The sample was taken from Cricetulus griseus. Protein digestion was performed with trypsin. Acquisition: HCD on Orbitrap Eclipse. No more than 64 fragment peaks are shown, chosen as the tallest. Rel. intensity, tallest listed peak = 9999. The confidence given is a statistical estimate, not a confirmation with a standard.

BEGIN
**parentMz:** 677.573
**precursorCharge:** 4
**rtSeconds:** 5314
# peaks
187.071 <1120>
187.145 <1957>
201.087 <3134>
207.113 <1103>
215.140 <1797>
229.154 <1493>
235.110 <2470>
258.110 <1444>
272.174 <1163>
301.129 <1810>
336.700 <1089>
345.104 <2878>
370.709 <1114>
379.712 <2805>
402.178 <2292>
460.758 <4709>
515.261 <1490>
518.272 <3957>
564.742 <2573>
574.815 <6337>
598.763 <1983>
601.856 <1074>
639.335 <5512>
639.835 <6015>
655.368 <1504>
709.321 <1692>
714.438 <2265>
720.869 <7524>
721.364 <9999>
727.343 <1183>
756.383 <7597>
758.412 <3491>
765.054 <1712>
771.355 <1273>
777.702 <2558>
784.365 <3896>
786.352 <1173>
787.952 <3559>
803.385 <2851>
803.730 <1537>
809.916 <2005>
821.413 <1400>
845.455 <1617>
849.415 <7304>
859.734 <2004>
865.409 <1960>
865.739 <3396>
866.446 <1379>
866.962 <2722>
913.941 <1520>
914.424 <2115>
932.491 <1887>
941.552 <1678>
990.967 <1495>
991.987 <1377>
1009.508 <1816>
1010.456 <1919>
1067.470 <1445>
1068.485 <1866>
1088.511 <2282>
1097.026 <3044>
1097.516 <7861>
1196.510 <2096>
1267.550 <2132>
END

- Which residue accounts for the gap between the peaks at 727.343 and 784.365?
  The gap comes to 57.022. The residue that fits is glycine (G), residue mass 57.021.

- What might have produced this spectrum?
  1) ITYHPDGPEGEAYEIDFTPPFRR (99%)

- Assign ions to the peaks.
  internal EG 187.071
a(2) 187.145
internal EA 201.087
internal AY-CO 207.113
b(2) 215.140
internal AY 235.110
internal GEA 258.110
internal YH 301.129
y(5)(2+) 336.700
internal TYH 402.178
y(7)(2+) 460.758
b(4) 515.261
y(8)(2+) 518.272
y(9)(2+) 574.815
b(11)(2+) 598.763
y(10)(2+) 639.335
y(10)(2+) iso1 639.835
y(5)-NH3 655.368
b(6)-H2O 709.321
y(11)(2+) 720.869
y(11)(2+) iso1 721.364
b(6) 727.343
y(12)(2+) 756.383
b(7) 784.365
y(14)(2+) 849.415
y(22)(3+) 865.409
y(22)(3+) iso1 865.739
y(15)(2+) 913.941
y(17)(2+) 990.967
b(9) 1010.456
b(10) 1067.470
y(19)-NH3(2+) 1088.511
y(19)(2+) 1097.026
b(11) 1196.510
b(12) 1267.550

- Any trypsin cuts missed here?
  1 found, after R22.

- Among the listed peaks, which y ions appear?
  y5, y7, y8, y9, y10, y11, y12, y14, y15, y17, y19 and y22.